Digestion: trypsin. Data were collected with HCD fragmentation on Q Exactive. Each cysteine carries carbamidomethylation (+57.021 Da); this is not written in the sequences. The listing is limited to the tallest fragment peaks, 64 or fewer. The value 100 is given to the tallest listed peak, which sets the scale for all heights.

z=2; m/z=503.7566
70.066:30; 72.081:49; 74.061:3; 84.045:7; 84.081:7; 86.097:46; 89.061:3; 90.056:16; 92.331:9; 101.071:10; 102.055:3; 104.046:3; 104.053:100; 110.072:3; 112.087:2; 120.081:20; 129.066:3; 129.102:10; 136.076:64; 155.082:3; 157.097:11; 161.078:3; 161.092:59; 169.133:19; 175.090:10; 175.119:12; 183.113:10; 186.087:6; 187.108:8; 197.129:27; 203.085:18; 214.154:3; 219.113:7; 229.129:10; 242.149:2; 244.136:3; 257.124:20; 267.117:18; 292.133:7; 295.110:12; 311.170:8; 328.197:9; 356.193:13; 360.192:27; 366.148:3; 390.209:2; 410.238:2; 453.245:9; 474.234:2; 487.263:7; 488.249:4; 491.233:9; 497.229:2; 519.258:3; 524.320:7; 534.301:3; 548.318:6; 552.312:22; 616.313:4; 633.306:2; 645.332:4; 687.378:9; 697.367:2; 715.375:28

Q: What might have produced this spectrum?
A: VGAGAPVYMAA (high)

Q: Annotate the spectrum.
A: 70.066 (immonium P), 72.081 (immonium V), 90.056 (y1), 101.071 (int. GA-CO), 104.053 (immonium M), 129.066 (int. GA), 129.102 (a2), 136.076 (immonium Y), 157.097 (b2), 161.092 (y2), 169.133 (int. PV-CO), 175.090 (int. MA-CO), 186.087 (int. GAG), 197.129 (int. PV), 203.085 (int. MA), 257.124 (int. GAGA), 267.117 (int. YM-CO), 292.133 (y3), 295.110 (int. YM), 328.197 (a5), 356.193 (b5), 360.192 (int. PVY), 366.148 (int. YMA), 453.245 (b6), 491.233 (int. PVYM), 524.320 (a7), 534.301 (b7-H2O), 552.312 (b7), 687.378 (a8), 697.367 (b8-H2O), 715.375 (b8)